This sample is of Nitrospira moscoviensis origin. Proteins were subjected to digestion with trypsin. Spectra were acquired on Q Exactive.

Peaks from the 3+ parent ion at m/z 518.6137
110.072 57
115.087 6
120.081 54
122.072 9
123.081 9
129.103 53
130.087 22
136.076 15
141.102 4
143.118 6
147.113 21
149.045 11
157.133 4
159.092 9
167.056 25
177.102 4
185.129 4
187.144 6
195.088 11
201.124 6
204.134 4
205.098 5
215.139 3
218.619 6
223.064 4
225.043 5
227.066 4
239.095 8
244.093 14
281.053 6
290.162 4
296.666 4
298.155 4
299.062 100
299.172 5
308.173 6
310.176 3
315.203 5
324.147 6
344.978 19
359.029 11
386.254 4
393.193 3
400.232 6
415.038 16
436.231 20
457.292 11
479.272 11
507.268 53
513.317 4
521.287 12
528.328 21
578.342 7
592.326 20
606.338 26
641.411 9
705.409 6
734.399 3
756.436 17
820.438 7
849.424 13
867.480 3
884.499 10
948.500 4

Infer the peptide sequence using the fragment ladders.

The precursor has m/z 518.6137 and charge 3+, which gives a neutral mass of 1552.819 Da.

y ions, from the C-terminus, starting at water plus a proton (19.018):
y1 147.113: +128.095 = K
y ion 521.287: +374.174 = residues not identified by this step
y ion 592.326: +71.039 = A
y ion 705.409: +113.083 = L/I
y ion 820.438: +115.029 = D
y ion 948.500: +128.062 = Q
Going from the last y ion to the whole peptide (MH+): 605.33 = residues not identified by this step

The b ions, taken from the N-terminus, build up from a proton (1.007):
b2 195.088: +194.081 = tentatively G + H, order unknown
b3 308.173: +113.085 = L/I
b4 436.231: +128.058 = Q
b5 507.268: +71.037 = A
b6 606.338: +99.070 = V
b7 734.399: +128.061 = Q
b8 849.424: +115.025 = D

What the steps support is [194.081 Da]LQAVQDLA[374.174 Da]K; they leave the rest open. Mass does not tell L from I, so L stands for either.

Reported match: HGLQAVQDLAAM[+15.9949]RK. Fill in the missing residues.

194.081 = HG (calculated 194.080)
374.174 = AM[+15.9949]R (calculated 374.174)
Its calculated mass is 1552.814 Da, and the precursor gives 1552.819.

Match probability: 0.99
Peak annotations:
- 110.072: Imm-H
- 129.103: y(1)-H2O+
- 130.087: y(1)-NH3+
- 147.113: y(1)+
- 195.088: b(2)+
- 218.619: b(4)++
- 290.162: b(3)-H2O+
- 296.666: y(5)++
- 299.172: int GLQ
- 308.173: b(3)+
- 386.254: y(3)-CH4SO+
- 436.231: b(4)+
- 457.292: y(4)-CH4SO+
- 479.272: a(5)+
- 507.268: b(5)+
- 521.287: y(4)+
- 528.328: y(5)-CH4SO+
- 578.342: a(6)+
- 592.326: y(5)+
- 606.338: b(6)+
- 641.411: y(6)-CH4SO+
- 705.409: y(6)+
- 734.399: b(7)+
- 756.436: y(7)-CH4SO+
- 820.438: y(7)+
- 849.424: b(8)+
- 884.499: y(8)-CH4SO+
- 948.500: y(8)+